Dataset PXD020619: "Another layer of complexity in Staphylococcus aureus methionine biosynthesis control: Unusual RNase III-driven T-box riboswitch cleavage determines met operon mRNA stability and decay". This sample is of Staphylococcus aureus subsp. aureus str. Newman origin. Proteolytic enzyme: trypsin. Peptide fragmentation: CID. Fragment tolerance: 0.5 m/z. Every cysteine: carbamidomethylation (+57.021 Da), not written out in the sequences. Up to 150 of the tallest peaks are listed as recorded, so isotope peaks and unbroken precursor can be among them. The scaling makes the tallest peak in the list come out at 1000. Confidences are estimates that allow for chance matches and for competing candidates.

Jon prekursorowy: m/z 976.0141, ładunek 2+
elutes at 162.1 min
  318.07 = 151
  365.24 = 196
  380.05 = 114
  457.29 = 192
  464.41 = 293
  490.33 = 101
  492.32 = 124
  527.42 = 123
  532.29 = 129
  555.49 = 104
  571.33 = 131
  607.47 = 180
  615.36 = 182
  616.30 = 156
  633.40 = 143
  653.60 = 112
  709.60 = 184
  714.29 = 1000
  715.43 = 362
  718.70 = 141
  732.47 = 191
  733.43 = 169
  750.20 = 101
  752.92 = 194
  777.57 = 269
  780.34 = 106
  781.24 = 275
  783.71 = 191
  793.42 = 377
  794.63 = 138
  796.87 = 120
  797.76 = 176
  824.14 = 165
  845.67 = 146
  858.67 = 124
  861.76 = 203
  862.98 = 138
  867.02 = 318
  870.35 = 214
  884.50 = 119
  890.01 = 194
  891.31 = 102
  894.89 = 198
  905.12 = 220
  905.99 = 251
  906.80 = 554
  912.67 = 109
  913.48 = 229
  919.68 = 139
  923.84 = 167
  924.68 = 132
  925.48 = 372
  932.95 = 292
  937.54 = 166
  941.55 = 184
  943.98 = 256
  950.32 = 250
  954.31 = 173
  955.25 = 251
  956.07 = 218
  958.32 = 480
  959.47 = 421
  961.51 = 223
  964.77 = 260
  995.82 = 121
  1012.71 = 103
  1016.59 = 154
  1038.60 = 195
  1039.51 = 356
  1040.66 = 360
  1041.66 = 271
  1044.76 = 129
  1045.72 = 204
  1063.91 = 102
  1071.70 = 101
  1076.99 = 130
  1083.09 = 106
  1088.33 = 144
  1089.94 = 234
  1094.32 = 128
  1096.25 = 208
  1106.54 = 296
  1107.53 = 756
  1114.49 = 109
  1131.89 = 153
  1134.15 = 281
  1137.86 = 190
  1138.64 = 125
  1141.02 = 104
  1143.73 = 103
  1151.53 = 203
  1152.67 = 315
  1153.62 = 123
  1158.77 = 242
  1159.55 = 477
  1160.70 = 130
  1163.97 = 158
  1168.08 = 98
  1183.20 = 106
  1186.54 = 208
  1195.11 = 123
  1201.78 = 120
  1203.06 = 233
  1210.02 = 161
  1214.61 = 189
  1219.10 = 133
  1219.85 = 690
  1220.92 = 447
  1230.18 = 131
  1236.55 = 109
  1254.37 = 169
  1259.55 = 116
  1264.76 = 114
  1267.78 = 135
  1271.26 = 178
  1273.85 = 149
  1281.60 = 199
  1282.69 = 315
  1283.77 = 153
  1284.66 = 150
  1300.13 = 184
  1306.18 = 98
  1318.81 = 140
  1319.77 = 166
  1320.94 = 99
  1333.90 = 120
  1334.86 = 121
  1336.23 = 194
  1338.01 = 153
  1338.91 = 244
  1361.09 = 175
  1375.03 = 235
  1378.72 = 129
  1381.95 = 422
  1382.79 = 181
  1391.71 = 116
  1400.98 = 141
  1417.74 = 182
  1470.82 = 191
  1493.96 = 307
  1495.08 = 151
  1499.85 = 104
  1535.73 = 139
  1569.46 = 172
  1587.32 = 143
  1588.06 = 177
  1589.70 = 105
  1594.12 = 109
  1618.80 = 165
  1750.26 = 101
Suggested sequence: (+26.02)-YGAVDTVIEAIDTIVMSK
Confidence in the match: 85%
Close rivals: nothing close
Share of listed intensity explained: 15%; Bond coverage: 9 of 17; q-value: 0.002; Source protein: Ribitol-5-phosphate cytidylyltransferase 2 (tarI2, P65176); Protein positions: 132-149; Order not shown by the fragments: Y1-D5, E9-A10, T13-I14, M16-K18
Peak annotations: 365.24 -> y3 | 464.41 -> y4 | 532.29 -> b5 | 615.36 -> b6-H2O | 633.40 -> b6 | 732.47 -> b7 | 793.42 -> y7 | 845.67 -> b8 | 906.80 -> y8 | 1045.72 -> b10 | 1106.54 -> y10 | 1158.77 -> b11 | 1219.85 -> y11 | 1220.92 -> y11 M+1 | 1273.85 -> b12 | 1318.81 -> y12